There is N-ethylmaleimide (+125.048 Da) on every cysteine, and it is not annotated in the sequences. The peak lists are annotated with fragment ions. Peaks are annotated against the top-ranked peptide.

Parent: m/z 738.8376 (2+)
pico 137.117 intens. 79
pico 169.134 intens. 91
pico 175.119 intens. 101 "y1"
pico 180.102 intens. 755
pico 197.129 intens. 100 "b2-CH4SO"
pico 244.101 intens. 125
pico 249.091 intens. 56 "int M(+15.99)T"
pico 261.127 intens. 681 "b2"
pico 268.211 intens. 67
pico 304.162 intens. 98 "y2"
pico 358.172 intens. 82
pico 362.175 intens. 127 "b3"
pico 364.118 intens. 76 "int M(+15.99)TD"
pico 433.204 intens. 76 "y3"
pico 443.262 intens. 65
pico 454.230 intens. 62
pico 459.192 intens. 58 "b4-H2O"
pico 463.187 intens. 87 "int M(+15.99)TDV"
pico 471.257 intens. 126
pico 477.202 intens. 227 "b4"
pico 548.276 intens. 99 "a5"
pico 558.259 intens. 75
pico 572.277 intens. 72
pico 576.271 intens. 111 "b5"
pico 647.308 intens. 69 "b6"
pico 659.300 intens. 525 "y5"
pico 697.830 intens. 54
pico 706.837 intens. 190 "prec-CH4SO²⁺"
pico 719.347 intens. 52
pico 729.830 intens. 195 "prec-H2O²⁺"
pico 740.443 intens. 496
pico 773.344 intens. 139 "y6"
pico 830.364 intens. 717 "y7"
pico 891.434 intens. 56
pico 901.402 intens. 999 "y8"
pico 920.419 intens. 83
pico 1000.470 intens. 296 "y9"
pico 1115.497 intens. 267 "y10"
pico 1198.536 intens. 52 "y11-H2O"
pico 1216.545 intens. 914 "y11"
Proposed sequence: LM(+15.99)TDVAGNPEEER (confidence 99%)
Monoisotopic mass: 1475.6562 Da
Intensity explained: 73%
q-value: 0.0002
Protein: Brahma-associated protein of 60 kDa (Bap60, Q9VYG2)
Location: 465-477
Observed mass: 1475.661 Da
Residues whose order the peaks leave open: L1-M2, P9-E10

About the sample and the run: Organism(s): Drosophila melanogaster. Recorded for this sample: strain: S2R+; material: cells; silac mix: Hakai knockdown (heavy) vs lacZ control knockdown (light), forward. Enzymatic digestion was performed using trypsin. Tandem mass spectra were obtained on Q Exactive Plus by means of HCD fragmentation.